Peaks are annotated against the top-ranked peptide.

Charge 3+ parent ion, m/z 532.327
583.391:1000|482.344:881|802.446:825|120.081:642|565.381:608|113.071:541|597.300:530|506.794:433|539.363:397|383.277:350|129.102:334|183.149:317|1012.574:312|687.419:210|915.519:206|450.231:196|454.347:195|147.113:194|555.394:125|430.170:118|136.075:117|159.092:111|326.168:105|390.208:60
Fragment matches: 147.113 = y1, 687.419 = y5, 802.446 = y6, 1012.574 = y8, 506.794 = y8++, 383.277 = b3, 482.344 = b4, 583.391 = b5, 129.102 = y1-H2O, 565.381 = b5-H2O, 454.347 = a4, 555.394 = a5, 326.168 = PLD internal, 430.170 = DWQ internal, 159.092 = imm. W
Best match: RLLVTPLDWQLLK (confidence 0.99)
Mods: none
Chemical formula: C76H127N19O18
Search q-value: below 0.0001
Protein match: Universal stress protein family (PP_3156, Q88I45)
Taxon: Pseudomonas putida
Neutral mass: 1593.959 Da

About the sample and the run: The sample originates from Pseudomonas putida KT2440. The sample: strain: PaW85 (KT2440 isogenic); material: whole cells; genotype: rluA deletion; medium: M9 glucose + casamino acids; time: mid-log phase. Digested with trypsin. The instrument in this experiment was LTQ Orbitrap XL.